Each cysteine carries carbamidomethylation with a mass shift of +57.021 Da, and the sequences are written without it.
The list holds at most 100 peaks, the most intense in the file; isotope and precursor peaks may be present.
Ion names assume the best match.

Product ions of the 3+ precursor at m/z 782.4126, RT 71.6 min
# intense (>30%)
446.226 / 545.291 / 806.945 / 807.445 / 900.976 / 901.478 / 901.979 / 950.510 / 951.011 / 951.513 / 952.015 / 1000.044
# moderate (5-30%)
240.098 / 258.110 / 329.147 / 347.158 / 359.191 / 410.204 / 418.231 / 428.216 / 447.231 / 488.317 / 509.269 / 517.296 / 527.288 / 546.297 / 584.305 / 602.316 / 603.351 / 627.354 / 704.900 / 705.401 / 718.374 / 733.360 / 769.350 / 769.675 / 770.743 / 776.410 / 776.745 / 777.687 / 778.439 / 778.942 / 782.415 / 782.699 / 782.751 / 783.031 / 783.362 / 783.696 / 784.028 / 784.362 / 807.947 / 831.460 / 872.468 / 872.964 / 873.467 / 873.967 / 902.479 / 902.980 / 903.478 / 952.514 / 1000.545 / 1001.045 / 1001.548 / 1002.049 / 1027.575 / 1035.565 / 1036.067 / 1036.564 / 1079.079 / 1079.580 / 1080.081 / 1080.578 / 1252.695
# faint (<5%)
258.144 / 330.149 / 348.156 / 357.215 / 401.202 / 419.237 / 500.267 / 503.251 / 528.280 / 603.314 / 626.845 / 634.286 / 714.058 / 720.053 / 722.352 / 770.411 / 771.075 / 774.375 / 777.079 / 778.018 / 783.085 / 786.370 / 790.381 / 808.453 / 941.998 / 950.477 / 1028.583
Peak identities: y11(2+) (626.845) | y12(2+) (704.900) | y12(2+)+i (705.401) | b8 (733.360) | precursor-H2O(3+) (776.410) | precursor-H2O(3+)+i (776.745) | precursor-H2O(3+)+2i (777.079) | y13(2+) (778.439) | y13(2+)+i (778.942) | precursor(3+) (782.415) | precursor(3+)+i (782.751) | precursor(3+)+2i (783.085) | b9 (790.381) | y14(2+) (806.945) | y14(2+)+i (807.445) | y14(2+)+2i (807.947) | y14(2+)+3i (808.453) | y9 (1027.575) | y9+i (1028.583) | y20(2+) (1079.079) | y20(2+)+i (1079.580) | y20(2+)+2i (1080.081) | y20(2+)+3i (1080.578) | y11 (1252.695)
Sequence: STAAVVGM[+15.9949]GFRPQPLIDDSLVR
Reliability: fairly high, 90%
Modified residues: oxidation on M8 | Chemical formula: C102H169N29O32S | Monoisotopic mass: 2344.2209 Da | Error: -2.1 ppm | Share of listed intensity explained: 18% | Cleavages seen: 6 of 21 | Protein: Hexosyltransferase (EDS130_LOCUS1459, A0A813NIZ5) | Observed mass: 2344.216 Da | Order not shown by the fragments: S1-T2, A3-M8, P12-Q13, P14-R22

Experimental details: The sample analysed here came from Adineta vaga. Experimental condition: material: whole animal soluble protein extract. Proteins were cut into peptides with trypsin. The mass spectrometer used for acquisition was timsTOF Pro.